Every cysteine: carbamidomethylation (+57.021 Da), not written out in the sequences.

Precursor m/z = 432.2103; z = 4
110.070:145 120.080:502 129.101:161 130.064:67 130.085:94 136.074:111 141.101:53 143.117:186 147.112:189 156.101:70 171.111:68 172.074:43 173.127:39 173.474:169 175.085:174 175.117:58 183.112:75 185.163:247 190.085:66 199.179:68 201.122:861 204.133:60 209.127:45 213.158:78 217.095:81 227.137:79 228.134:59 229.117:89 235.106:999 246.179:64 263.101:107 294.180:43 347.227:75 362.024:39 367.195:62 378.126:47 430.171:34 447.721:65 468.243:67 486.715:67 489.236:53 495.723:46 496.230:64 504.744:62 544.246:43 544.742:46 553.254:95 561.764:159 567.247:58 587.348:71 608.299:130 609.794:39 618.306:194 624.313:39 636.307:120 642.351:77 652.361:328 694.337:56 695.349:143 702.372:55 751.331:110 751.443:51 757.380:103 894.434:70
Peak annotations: y1 +K = 147.112, y2 +V = 246.179, y3 +T = 347.227, y6 +GTH = 642.351, y7 +D = 757.380, y8 +H = 894.434, y8++ = 447.721, y9++ +N = 504.744, y10++ +N = 561.764, y11++ +I = 618.306, b2 +DF = 263.101, b3 +D = 378.126, y1-H2O = 129.101, y1-NH3 = 130.085, y9-NH3++ = 496.230, y10-NH3++ = 553.254, y11-NH3++ = 609.794, a2 = 235.106, TV-CO internal = 173.127, TV-H2O internal = 183.112, TV internal = 201.122, IN internal = 228.134, DI internal = 229.117, immonium H = 110.070, immonium F = 120.080
Putative peptide: DFDIINNHDGTHTVK [very strong]
Elemental formula: C74H112N22O26
Precursor error: +0.2 ppm
Matched intensity: 57%
Bond coverage: 11 of 14
Residues whose order the peaks leave open: D1-F2, G10-H12

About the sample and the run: The sample was prepared from Labeo rohita. Sample conditions: material: intestine tissue; treatment: vehicle (PBS injection); time: 48 hours post infection. The digestion used trypsin. Instrument = Orbitrap Fusion; fragmentation = HCD.